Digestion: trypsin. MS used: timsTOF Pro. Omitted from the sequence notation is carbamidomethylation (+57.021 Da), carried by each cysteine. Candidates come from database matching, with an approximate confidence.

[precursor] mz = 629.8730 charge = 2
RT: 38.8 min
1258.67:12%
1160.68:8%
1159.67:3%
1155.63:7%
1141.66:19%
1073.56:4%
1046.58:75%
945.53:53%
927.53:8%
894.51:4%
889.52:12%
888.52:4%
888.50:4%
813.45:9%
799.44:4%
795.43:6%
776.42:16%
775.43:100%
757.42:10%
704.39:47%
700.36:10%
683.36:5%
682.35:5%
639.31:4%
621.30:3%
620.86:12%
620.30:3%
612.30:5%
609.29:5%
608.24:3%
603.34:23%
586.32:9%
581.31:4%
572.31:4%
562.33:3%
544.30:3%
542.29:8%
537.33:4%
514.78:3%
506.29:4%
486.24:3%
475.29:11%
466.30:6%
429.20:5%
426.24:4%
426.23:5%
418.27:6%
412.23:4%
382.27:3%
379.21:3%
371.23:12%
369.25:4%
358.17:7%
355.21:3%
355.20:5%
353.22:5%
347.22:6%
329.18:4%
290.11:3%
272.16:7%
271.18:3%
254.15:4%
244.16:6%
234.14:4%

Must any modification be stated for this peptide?
No modification to report.

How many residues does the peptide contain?
The peptide is 13 residues long.

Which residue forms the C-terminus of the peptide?
That is lysine (K).

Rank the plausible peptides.
VLTGIATQGAISK (confidence 99%)

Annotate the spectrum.
y2 (234.14) | internal LTG-H2O (254.15) | internal LTG (272.16) | internal GAIS (329.18) | y3 (347.22) | b4-H2O (353.22) | internal ATQG (358.17) | b4 (371.23) | y8-H2O²⁺ (379.21) | y4 (418.27) | b5-H2O (466.30) | y5 (475.29) | y11-H2O²⁺ (514.78) | b6-H2O (537.33) | y6-NH3 (586.32) | y6 (603.34) | precursor-H2O²⁺ (620.86) | y7 (704.39) | y8-H2O (757.42) | y8 (775.43) | y9 (888.52) | b10-H2O (894.51) | y10-H2O (927.53) | y10 (945.53) | y11 (1046.58) | y12-H2O (1141.66) | y12 (1159.67)

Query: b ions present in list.
b4.